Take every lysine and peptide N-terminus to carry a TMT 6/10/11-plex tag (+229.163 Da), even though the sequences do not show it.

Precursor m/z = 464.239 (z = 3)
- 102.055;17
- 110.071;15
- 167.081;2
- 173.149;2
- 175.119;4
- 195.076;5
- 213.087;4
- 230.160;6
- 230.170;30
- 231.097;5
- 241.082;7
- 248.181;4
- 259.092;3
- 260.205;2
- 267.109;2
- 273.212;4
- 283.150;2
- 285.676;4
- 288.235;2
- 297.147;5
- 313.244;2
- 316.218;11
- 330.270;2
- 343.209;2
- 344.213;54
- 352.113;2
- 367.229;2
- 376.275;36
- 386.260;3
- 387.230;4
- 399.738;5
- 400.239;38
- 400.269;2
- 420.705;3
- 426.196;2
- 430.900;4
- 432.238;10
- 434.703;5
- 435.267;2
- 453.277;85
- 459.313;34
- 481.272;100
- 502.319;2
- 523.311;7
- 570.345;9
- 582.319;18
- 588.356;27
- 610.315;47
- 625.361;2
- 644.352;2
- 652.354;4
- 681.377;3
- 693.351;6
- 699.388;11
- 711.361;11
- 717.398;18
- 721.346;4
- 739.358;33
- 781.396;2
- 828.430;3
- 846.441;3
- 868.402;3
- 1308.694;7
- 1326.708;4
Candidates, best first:
* NHEEEM[+15.9949]K - confident
Modified residues: oxidation on M6 | Formula: C52[13C]8H97N13[15N]2O20S | Calculated mass: 1389.6964 Da | Explained intensity: 77% | Bond coverage: 6 of 6 | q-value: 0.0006
Peak identities:
y1: 376.275
y2: 523.311
y3: 652.354
y4: 781.396
b1: 344.213
b2: 481.272
b3: 610.315
b4: 739.358
b5: 868.402
b5++: 434.703
y2-CH4SO: 459.313
y3-CH4SO: 588.356
y4-CH4SO: 717.398
y5-CH4SO: 846.441
b3-NH3++: 297.147
b4-H2O: 721.346
a1: 316.218
a2: 453.277
a3: 582.319
a4: 711.361
int EE-CO: 231.097
int EE-H2O: 241.082
int EE: 259.092
int HE: 267.109
E immonium: 102.055
H immonium: 110.071
tag ion: 230.170

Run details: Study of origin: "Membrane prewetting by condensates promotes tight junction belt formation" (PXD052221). The sample was sourced from Canis lupus familiaris. Sample details: strain: MDCK-II. Enzyme used for proteolysis: trypsin. Spectra from Orbitrap Fusion Lumos.